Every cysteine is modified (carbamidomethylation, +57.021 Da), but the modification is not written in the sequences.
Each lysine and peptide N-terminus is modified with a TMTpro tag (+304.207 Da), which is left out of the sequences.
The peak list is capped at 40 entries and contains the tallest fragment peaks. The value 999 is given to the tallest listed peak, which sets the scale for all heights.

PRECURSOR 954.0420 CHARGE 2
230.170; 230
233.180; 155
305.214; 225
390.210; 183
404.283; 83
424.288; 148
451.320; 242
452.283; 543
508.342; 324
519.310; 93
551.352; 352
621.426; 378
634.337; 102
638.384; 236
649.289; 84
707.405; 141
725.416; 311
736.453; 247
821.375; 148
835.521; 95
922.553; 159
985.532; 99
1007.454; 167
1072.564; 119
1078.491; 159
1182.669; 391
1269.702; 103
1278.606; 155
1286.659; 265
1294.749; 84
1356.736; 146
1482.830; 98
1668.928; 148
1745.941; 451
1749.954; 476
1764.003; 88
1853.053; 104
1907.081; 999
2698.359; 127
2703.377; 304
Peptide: FVSSPYSVDLGK
Reliability: confident, 99%
Formula: C76[13C]14H141N15[15N]4O25 | Calculated monoisotopic mass: 1906.0697 Da | Precursor mass error: -0.1 ppm | Matched intensity: 62% | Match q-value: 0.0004 | Protein: Complement C4-A (LOC103063425, A0A9F2QY64) | Location: 355-366 | Observed mass: 1906.069 Da | Residues whose order the peaks leave open: P5-Y6
Identified fragments:
- 305.214: intact tag
- 424.288: a1
- 451.320: y1
- 452.283: b1
- 508.342: y2
- 551.352: b2
- 621.426: y3
- 638.384: b3
- 707.405: b4-H2O
- 725.416: b4
- 736.453: y4
- 835.521: y5
- 922.553: y6
- 985.532: b6
- 1072.564: b7
- 1182.669: y8
- 1269.702: y9
- 1286.659: b9
- 1356.736: y10
- 1907.081: p

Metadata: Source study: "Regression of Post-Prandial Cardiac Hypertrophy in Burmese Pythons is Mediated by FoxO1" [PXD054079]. Species sampled: Python bivittatus. Sample conditions: material: heart ventricle tissue; mixed: pooled feeding timepoints (TMT multiplex). Digestion protease: trypsin. Acquired on Q Exactive HF-X. Processing: isotope clusters collapsed and converted to charge 1; other peaks left as measured.